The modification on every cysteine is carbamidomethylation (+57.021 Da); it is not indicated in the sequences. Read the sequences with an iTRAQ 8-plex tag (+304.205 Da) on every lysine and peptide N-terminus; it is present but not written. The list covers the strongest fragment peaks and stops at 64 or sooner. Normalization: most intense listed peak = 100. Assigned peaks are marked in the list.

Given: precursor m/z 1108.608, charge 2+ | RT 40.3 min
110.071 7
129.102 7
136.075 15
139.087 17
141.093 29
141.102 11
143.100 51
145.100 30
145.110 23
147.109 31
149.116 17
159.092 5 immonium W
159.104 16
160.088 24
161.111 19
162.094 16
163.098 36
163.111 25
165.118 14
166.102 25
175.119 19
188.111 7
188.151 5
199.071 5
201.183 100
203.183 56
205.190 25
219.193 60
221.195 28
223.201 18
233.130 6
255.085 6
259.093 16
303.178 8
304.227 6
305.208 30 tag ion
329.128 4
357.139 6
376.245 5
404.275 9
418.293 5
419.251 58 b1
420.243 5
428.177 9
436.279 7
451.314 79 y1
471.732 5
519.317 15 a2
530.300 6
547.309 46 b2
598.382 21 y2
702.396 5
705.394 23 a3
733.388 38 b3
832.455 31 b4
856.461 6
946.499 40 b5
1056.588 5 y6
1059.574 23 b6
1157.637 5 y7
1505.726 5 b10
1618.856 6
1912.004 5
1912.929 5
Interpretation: NQWVNITSEELFK
Certainty: confident
Modified residues: only the fixed ones; Calculated monoisotopic mass: 2215.2098 Da; Explained intensity: 33%; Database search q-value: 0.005; Organism: Microcystis aeruginosa; Observed mass: 2215.201 Da; Order not fixed by the main ion series: S8-E10

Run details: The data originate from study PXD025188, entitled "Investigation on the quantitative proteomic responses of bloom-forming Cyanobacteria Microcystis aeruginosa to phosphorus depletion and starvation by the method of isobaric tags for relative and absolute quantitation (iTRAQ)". Source organism: Microcystis aeruginosa. Conditions of this sample: strain: FACHB-905; material: cells; medium: BG-11 with varied phosphorus; time: 7 days; mixed conditions: phosphorus 5.4 mg/L (2 replicates), 0.054 mg/L (3 replicates), 0 mg/L (3 replicates); fraction: SCX fraction 6. The digestion used trypsin. Peptides were fragmented with HCD and the spectra were recorded on Q Exactive HF.